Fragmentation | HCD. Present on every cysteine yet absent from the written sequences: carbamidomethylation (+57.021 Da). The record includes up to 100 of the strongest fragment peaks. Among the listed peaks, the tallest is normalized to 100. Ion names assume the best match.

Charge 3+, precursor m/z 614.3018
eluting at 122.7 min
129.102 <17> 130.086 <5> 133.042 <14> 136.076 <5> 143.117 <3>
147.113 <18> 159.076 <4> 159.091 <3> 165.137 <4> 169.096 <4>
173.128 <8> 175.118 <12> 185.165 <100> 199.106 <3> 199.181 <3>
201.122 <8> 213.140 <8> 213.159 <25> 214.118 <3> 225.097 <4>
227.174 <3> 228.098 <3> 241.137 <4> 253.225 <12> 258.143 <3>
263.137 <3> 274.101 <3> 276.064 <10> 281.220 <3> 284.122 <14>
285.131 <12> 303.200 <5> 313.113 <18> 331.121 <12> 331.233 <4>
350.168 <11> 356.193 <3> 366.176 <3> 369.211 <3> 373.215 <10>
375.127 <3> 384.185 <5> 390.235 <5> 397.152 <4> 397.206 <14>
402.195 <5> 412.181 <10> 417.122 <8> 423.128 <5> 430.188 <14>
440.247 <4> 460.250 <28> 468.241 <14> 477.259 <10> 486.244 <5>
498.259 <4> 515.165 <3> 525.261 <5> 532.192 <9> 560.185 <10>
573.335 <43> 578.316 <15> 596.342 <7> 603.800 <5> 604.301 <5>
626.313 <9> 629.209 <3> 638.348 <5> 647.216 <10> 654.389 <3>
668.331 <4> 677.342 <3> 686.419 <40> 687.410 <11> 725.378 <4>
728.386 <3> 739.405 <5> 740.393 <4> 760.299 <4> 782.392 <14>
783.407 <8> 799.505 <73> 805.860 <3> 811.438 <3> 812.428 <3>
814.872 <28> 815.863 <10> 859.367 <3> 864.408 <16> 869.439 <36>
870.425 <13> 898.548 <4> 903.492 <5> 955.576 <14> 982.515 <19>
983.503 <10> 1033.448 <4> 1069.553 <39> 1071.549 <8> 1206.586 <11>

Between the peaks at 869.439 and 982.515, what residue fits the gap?
The separation is 113.076, consistent with leucine or isoleucine (L/I) at residue mass 113.084.

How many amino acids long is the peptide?
It contains 17 residues.

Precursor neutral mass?
The neutral mass is 1839.884 Da, from (m/z − 1.00728) × 3.

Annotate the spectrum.
* 129.102 = y1-H2O
* 130.086 = y1-NH3
* 133.042 = imm(C(cam))
* 147.113 = y1
* 185.165 = a2
* 213.159 = b2
* 258.143 = int LSG
* 303.200 = y3
* 373.215 = y4-NH3
* 390.235 = y4
* 423.128 = int CDF
* 430.188 = b7 2+
* 477.259 = y5
* 578.316 = y6
* 603.800 = y12 2+
* 604.301 = y12 2+ 13C
* 668.331 = y13-H2O 2+
* 677.342 = y13 2+
* 725.378 = y7
* 782.392 = y8
* 805.860 = y15-H2O 2+
* 814.872 = y15 2+
* 859.367 = b7
* 864.408 = y16 2+
* 869.439 = y9
* 982.515 = y10
* 1069.553 = y11
* 1206.586 = y12

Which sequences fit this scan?
IVCDFHSLSGFTSSGVK
Probability: 0.99

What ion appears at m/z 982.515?
Ion: y10. m/z: 982.515. Corresponds to the last 10 residues (LSGFTSSGVK), charge 1+.